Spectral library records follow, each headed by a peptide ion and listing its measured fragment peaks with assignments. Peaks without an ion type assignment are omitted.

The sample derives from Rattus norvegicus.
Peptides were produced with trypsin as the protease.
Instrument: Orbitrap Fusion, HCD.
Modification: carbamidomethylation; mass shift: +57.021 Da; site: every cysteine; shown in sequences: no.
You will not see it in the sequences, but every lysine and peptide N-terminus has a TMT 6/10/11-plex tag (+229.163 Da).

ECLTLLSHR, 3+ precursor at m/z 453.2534
519.244, 999 b2
512.294, 457 y4
399.210, 429 y3
359.213, 410 b1
175.119, 372 y1
491.249, 353 a2
632.328, 307 b3
625.378, 270 y5
715.365, 250 b4-H2O
604.333, 245 a3
733.375, 229 b4
225.098, 201 internal-SH
295.152, 138 y2-NH3
230.170, 129 whole tag
382.184, 125 y3-NH3
331.218, 116 a1
726.425, 106 y6
312.178, 89 y2
705.381, 82 a4
158.092, 73 y1-NH3
187.144, 73 internal-LT-CO
495.268, 60 y4-NH3
197.103, 45 internal-SH-CO
494.284, 43 y4-H2O
338.183, 32 internal-LSH
608.352, 29 y5-NH3
207.088, 29 internal-SH-H2O
133.043, 29 imm(C(cam))
320.172, 28 internal-LSH-H2O
846.459, 26 b5
156.593, 25 y2^2+
215.139, 23 internal-LT
818.464, 23 a5
200.109, 22 y3^2+
828.448, 20 b5-H2O
381.200, 19 y3-H2O
607.368, 18 y5-H2O
Estimated probability: 0.99

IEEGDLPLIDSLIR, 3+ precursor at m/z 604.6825
773.388, 999 b5
230.170, 420 whole tag
716.430, 306 y6
488.319, 280 y4
926.566, 266 y8
886.472, 225 b6
829.514, 190 y7
183.149, 167 internal-LP-CO
175.119, 100 y1
472.297, 87 b2
211.144, 85 internal-LP
601.340, 79 b3
343.255, 71 b1
658.361, 53 b4
288.203, 52 y2
298.140, 48 internal-IDS-H2O
315.260, 46 a1
201.123, 42 internal-SL
858.477, 40 a6
271.177, 39 y2-NH3
316.150, 29 internal-IDS
429.235, 27 internal-LIDS
755.377, 23 b5-H2O
1096.608, 23 b8
463.787, 23 y8^2+
439.256, 22 internal-DLPL
229.118, 21 internal-DL
573.345, 20 a3
444.303, 17 a2
Estimated probability: 0.99

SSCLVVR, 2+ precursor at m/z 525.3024
677.350, 999 b4
175.119, 857 y1
564.265, 807 b3
230.170, 667 whole tag
776.418, 617 b5
649.355, 289 a4
158.092, 179 y1-NH3
748.423, 165 a5
733.402, 154 y6
257.161, 140 y2-NH3
536.271, 109 a3
317.202, 107 b1
404.235, 105 b2
875.485, 88 b6
274.187, 81 y2
516.297, 67 p-H2O^2+
361.154, 66 internal-SCL
486.340, 65 y4
289.207, 64 a1
646.370, 54 y5
248.070, 49 internal-SC
373.256, 48 y3
356.230, 44 y3-NH3
373.191, 42 internal-CLV
157.108, 40 y1-H2O
460.223, 40 internal-SCLV
Estimated probability: 0.99